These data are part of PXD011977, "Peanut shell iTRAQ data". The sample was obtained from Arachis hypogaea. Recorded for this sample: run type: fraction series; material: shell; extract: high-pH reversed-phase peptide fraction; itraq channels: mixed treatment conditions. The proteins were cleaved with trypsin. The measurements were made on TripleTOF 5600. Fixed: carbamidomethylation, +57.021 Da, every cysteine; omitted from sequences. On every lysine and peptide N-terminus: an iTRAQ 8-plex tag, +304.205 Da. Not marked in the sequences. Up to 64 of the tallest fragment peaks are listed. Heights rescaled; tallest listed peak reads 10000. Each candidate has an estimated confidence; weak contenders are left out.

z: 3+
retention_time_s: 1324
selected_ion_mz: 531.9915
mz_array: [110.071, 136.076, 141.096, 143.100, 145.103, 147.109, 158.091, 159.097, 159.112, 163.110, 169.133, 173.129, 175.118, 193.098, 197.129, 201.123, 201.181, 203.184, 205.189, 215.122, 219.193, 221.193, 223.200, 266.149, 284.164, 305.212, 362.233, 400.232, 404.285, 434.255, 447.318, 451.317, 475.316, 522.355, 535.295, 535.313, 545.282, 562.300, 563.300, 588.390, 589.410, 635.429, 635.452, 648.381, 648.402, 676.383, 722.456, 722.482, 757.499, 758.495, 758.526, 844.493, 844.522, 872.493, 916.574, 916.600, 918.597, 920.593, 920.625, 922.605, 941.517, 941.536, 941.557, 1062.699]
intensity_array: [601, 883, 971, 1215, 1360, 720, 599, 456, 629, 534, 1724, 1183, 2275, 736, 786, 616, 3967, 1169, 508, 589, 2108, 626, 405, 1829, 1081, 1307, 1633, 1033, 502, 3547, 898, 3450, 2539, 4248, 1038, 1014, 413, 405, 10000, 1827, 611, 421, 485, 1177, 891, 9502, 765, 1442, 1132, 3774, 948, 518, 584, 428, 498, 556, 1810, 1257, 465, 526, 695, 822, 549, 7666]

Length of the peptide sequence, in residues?
Its length is 9 residues.

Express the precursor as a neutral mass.
1592.953 Da [(m/z − 1.00728) × 3].

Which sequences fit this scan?
EELPVSLAK (confidence 99%)

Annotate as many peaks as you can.
451.32 (y1 +K), 522.36 (y2 +A), 635.43 (y3 +L), 722.48 (y4 +S), 918.60 (y6 +PV), 434.26 (b1 +E), 563.30 (b2 +E), 676.38 (b3 +L), 872.49 (b5 +PV), 545.28 (b2-H2O), 941.52 (b6-H2O), 535.30 (a2), 648.38 (a3), 305.21 (cleaved tag)

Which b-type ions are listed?
b1, b2, b3 and b5.

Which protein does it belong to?
Probable 6-phosphogluconolactonase (Ahy_B09g098674, A0A444XRV6), residues 78 to 86.